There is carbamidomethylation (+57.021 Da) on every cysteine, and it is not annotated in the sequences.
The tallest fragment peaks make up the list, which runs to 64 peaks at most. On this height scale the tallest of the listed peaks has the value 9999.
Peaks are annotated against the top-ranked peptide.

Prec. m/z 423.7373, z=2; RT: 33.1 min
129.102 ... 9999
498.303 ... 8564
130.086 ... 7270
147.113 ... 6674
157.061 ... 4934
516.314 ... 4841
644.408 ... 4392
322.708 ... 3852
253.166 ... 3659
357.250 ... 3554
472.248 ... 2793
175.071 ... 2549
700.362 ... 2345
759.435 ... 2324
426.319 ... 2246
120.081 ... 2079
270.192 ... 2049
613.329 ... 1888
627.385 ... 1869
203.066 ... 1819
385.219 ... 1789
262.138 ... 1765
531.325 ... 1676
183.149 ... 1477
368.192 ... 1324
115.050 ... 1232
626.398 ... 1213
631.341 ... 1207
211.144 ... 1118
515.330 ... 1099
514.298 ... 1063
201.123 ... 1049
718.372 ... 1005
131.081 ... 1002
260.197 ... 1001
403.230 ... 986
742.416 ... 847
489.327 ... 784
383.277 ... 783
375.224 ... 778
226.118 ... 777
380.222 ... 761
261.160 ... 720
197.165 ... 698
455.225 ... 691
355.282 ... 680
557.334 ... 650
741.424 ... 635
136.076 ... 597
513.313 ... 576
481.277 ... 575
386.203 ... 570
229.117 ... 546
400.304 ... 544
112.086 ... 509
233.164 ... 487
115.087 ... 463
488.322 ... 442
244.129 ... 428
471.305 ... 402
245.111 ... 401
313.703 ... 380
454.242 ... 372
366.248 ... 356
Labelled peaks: 147.113 (y1+ +K), 262.138 (y2+ +D), 375.224 (y3+ +L), 531.325 (y4+ +R), 644.408 (y5+ +L), 322.708 (y5++), 759.435 (y6+ +D), 380.222 (y6++), 203.066 (b2+ +SD), 472.248 (b4+ +LR), 700.362 (b6+ +LD), 129.102 (y1-H2O+), 130.086 (y1-NH3+), 244.129 (y2-H2O+), 245.111 (y2-NH3+), 513.313 (y4-H2O+), 514.298 (y4-NH3+), 626.398 (y5-H2O+), 627.385 (y5-NH3+), 313.703 (y5-H2O++), 741.424 (y6-H2O+), 742.416 (y6-NH3+), 454.242 (b4-H2O+), 455.225 (b4-NH3+), 175.071 (a2+), 201.123 (int DL-CO), 229.117 (int DL), 270.192 (int LR), 383.277 (int LRL), 385.219 (int DLR), 498.303 (int DLRL), 112.086 (Imm-R-NH3)
Best candidate: SDLRLDK
Confidence: 99%
Alternative assignments: none
Calculated monoisotopic mass: 845.4607 Da
Precursor mass error: -0.7 ppm
Share of listed intensity explained: 63%
Order not fixed by the main ion series: none

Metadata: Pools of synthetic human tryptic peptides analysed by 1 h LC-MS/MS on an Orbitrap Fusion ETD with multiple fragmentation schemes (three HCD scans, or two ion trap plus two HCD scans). Recorded for this sample: run type: standard. The spectra were recorded with HCD fragmentation. Material: synthetic peptides.